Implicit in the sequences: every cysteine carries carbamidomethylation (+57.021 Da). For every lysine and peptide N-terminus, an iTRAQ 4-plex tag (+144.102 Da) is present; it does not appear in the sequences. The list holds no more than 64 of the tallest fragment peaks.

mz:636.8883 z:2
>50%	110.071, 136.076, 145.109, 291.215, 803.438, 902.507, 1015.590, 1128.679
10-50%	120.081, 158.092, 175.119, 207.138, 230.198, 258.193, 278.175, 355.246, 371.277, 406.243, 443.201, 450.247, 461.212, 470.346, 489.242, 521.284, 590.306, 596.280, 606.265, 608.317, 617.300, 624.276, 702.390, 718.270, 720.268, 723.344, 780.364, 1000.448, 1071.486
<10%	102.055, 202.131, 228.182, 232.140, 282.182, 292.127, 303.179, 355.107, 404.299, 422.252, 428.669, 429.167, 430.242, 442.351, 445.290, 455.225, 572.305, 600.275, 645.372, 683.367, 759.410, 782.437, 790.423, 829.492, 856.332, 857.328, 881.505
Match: ILVTGGSGLVGR
Reliability: 99%
Modifications: only the fixed ones | Elemental formula: C53[13C]3H101N16[15N]O16 | Calculated mass: 1271.7683 Da | Error: -4.9 ppm | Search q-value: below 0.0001 | Residues the ladder does not order: G6-G8, L9-V10
Annotated peaks:
- cleaved tag, 145.109
- y1-NH3, 158.092
- y1, 175.119
- a1, 230.198
- y2, 232.140
- b1, 258.193
- b2, 371.277
- a3, 442.351
- b3, 470.346
- y7, 645.372
- y8, 702.390
- y9, 803.438
- b8, 829.492
- y10, 902.507
- y11, 1015.590

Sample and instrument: The sample comes from Mus musculus. The sample was digested using trypsin. MS used: Q Exactive.